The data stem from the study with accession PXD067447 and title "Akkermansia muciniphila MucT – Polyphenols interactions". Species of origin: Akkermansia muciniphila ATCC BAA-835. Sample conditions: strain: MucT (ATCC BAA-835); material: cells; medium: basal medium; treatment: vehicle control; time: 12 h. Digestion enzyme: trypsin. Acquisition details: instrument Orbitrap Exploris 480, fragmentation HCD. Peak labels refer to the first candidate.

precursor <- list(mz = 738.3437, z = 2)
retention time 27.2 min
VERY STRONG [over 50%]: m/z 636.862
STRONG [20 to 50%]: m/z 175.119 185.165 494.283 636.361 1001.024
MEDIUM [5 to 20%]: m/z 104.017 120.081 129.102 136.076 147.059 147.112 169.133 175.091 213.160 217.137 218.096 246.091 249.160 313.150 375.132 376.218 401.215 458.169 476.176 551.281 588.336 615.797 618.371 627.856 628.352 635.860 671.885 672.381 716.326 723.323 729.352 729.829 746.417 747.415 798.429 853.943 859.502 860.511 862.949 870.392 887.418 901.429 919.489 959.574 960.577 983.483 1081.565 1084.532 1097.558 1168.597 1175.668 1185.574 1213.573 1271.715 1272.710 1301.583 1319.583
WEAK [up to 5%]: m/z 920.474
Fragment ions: {"y1": 175.12, "y3": 494.28, "y6": 887.42, "y8(2+)": 551.28, "y9(2+)": 615.80, "b2": 246.09, "b3": 375.13, "b4": 476.18, "b10": 1301.58, "y5-NH3": 723.32, "y6-NH3": 870.39, "y7-NH3": 983.48, "y8-NH3": 1084.53, "y9-NH3": 1213.57, "b4-H2O": 458.17, "a1": 147.06, "a2": 218.10, "precursor-NH3(2+)": 729.83, "immonium F": 120.08, "immonium Y": 136.08}
Suggested sequence: C[Propionamide]AETLFMDYRR (70%); alternatively anything else (30%)